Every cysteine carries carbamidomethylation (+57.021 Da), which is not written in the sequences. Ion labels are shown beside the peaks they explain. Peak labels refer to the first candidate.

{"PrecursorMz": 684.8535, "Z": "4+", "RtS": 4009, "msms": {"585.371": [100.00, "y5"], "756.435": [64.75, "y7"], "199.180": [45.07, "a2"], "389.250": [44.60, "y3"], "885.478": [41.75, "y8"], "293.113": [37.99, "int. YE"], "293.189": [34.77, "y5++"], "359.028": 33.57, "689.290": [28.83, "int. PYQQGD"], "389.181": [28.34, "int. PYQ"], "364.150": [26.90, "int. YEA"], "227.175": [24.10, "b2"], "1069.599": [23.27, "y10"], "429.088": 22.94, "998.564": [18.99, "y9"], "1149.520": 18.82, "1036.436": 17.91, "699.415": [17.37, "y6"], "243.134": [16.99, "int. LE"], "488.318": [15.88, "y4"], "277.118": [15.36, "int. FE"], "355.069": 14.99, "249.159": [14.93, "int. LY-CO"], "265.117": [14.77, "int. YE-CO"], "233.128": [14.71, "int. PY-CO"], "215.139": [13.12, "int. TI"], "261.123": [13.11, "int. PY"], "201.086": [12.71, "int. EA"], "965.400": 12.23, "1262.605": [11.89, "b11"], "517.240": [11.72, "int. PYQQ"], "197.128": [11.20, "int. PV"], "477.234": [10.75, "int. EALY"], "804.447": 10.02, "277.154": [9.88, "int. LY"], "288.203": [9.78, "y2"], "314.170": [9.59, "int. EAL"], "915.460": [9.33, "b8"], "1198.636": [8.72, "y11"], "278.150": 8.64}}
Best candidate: ILPYQQGDFEALYEALEGNPVTIR, probability 99%
Mods: none | Molecular formula: C125H190N30O39 | Calculated mass: 2735.3806 Da | Share of listed intensity explained: 85% | Bonds covered: 13 of 23 | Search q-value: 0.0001 | Observed mass: 2735.385 Da | Residues whose order the peaks leave open: P3-D8, F9-A11, L12-Y13, I23-R24

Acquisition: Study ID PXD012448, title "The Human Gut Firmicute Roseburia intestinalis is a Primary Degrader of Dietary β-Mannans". Sampled organism(s): Roseburia intestinalis L1-82. Conditions of this sample: strain: L1-82; genome: PRJNA30005; medium: YCFA with 0.5% glucose; time: mid-exponential phase. The proteins had been digested by trypsin. Acquired on Q Exactive with HCD.